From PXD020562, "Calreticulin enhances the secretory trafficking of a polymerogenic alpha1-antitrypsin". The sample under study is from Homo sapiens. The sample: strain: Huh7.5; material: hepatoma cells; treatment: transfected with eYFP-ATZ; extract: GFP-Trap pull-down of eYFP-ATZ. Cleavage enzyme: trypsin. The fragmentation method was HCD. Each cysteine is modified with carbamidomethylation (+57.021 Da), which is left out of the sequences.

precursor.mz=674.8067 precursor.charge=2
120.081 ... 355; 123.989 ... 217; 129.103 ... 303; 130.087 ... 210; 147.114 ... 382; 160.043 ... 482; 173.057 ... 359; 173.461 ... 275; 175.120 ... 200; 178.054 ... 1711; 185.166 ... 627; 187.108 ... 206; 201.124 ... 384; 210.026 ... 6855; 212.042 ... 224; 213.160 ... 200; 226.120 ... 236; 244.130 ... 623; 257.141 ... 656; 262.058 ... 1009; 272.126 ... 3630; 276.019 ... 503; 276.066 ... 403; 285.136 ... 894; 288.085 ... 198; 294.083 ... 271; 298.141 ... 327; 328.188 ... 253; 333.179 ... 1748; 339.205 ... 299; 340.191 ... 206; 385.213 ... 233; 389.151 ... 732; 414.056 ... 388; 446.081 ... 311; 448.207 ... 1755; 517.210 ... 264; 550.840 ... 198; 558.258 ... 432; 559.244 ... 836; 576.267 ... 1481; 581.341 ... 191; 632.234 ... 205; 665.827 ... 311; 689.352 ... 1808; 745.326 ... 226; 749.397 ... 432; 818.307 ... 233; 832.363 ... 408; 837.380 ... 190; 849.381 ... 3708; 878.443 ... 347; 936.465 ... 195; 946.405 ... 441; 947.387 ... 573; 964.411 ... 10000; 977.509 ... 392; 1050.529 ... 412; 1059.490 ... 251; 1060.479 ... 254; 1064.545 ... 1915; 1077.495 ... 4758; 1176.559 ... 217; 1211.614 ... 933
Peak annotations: {"y1 +K": 147.11, "y3 +GE": 333.18, "y4 +D": 448.21, "y5 +Q": 576.27, "y6 +L": 689.35, "y7 +C": 849.38, "y8 +D": 964.41, "y9 +L": 1077.50, "y10 +V": 1176.56, "b2 +GD": 173.06, "b3 +V": 272.13, "b4 +L": 385.21, "y1-H2O": 129.10, "y1-NH3": 130.09, "y5-H2O": 558.26, "y5-NH3": 559.24, "y7-NH3": 832.36, "y8-H2O": 946.41, "y8-NH3": 947.39, "y9-H2O": 1059.49, "a3": 244.13, "internal VL-CO": 185.17, "internal VL": 213.16, "internal DC": 276.07, "internal DVL": 328.19, "internal LDC": 389.15, "internal DCLQ": 517.21}
Suggested sequence: GDVLDCLQDGEK
Chance of being right: 0.99
Mods: only the fixed ones
Elemental formula: C54H89N15O23S
Calculated monoisotopic mass: 1347.5976 Da
Precursor error: +0.9 ppm
Bonds covered: 9 of 11
Taxon: Homo sapiens
Precursor neutral mass: 1347.599 Da
Residues whose order the peaks leave open: G1-D2, G10-E11
Looks chimeric with: HFSVEGQLEFR [z=2] - y1 175.12, b2 285.14, y6 749.40, y7 878.44, y8 977.51, y9 1064.55, y10 1211.61